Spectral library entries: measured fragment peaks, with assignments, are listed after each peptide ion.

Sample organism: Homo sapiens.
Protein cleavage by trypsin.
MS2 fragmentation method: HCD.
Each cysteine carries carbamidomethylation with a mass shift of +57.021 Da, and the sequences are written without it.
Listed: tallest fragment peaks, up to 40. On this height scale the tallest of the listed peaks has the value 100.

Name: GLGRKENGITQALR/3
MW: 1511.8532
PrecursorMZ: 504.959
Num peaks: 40
110.071 15
129.102 26
136.076 33
143.118 40 a(2)
147.113 6
171.112 7 b(2)
175.119 14 y(1)
294.676 5 y(5) 2+
359.239 17 y(3)
404.263 6
406.721 6 b(8) 2+
413.239 6
415.172 7
440.753 17
449.266 58
454.258 6 b(9)-H2O 2+
454.751 5 b(9)-NH3 2+
463.264 7 b(9) 2+
470.270 5 y(4)-NH3
487.298 26 y(4)
493.279 7
498.954 15 precursor-H2O 3+
499.284 29 precursor-NH3 3+
499.930 8
510.303 14
550.826 10
559.291 6
588.345 100 y(5)
619.355 6
625.414 6
663.368 7 y(12)-NH3 2+
671.880 32 y(12) 2+
701.430 7 y(6)
738.388 6 b(7)-NH3
755.414 13 b(7)
758.450 9 y(7)
795.407 6 b(8)-NH3
812.435 9 b(8)
875.497 14
925.521 6 b(9)
Conf.: 99%

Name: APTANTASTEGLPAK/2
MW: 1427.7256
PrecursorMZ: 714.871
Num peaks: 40
101.071 39
102.055 14 E immonium
129.102 37 y(1)-H2O
130.086 20 y(1)-NH3
136.076 15
141.102 42 a(2)
147.113 43 y(1)
169.097 44 b(2)
175.119 17
187.108 16
199.108 18 PT internal
201.123 21 y(2)-NH3
215.103 13
216.098 27 NT internal
234.145 30
244.129 40
247.108 18
252.134 20 b(3)-H2O
258.109 13
265.118 13
270.145 31 b(3)
301.114 18
315.203 100 y(3)
323.171 14 b(4)-H2O
341.182 14 b(4)
400.182 14
485.308 16 y(5)
559.319 15
679.353 34 y(14) 2+
707.319 23
708.324 38
722.376 14
802.432 28 y(8)
873.469 37 y(9)
894.427 16
895.426 19
974.517 29 y(10)
1088.558 39 y(11)
1159.596 31 y(12)
1260.644 35 y(13)
Conf.: 99%

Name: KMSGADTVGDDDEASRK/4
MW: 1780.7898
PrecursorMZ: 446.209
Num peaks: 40
127.051 7 SG-H2O internal
129.104 12 y(1)-H2O
145.062 4 SG internal
167.057 9
173.057 10 GD internal
173.130 8
231.063 6 DD internal
286.664 7 y(5)-H2O 2+
288.086 6 GDD internal
323.158 4
331.127 4 SGAD internal
333.191 4
341.020 4
353.183 10 y(6) 2+
359.031 65
361.030 11
364.178 5
372.692 12
373.186 4
390.249 12 y(3)
403.113 5 GDDD internal
404.200 4 b(4)
410.697 21 y(7) 2+
429.092 7
430.093 8
457.211 4
461.287 25 y(4)
468.211 11 y(8) 2+
475.238 12 b(5)
487.717 8 y(9)-H2O 2+
496.722 100 y(9) 2+
546.257 18 y(10) 2+
590.263 16 b(6)
590.335 13 y(5)
591.255 5
673.304 18 b(7)-H2O
691.314 22 b(7)
705.358 12 y(6)
820.386 10 y(7)
992.437 10 y(9)
Conf.: 99%